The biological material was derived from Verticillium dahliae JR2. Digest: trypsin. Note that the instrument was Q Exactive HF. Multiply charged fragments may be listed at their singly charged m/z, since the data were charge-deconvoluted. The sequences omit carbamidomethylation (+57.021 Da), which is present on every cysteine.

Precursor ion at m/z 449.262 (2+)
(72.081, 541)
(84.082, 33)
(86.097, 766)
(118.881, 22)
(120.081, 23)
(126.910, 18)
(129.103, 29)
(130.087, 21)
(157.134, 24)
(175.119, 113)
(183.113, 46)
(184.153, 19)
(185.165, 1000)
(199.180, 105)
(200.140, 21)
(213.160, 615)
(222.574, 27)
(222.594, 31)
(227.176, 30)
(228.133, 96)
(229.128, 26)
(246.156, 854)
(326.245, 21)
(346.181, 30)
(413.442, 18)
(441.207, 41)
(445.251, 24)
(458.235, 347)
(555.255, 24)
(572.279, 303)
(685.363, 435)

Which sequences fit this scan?
VLLNPDAR
Confidence: 0.99
Alternative assignments: nothing close

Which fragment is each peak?
185.165  a_2
246.156  y_2
86.097  L/I immonium
213.160  b_2
72.081  V immonium
685.363  y_6
458.235  y_4
572.279  y_5
175.119  y_1
199.180  int LL-28
228.133  int LN
441.207  y_4-17
227.176  int LL
229.128  y_2-17
555.255  y_5-17
200.140  int LN-28
326.245  b_3

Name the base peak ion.
m/z: 185.165 | Ion: a_2 | Description: the first 2 residues (VL), charge 1+, minus CO

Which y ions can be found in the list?
y1, y2, y4, y5 and y6.

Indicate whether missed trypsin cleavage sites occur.
The peptide contains none.

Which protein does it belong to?
Fatty acid synthase subunit alpha (BJF96_g3445, A0AA45ANV7), residues 1687 to 1694 (shared; other genes: 1).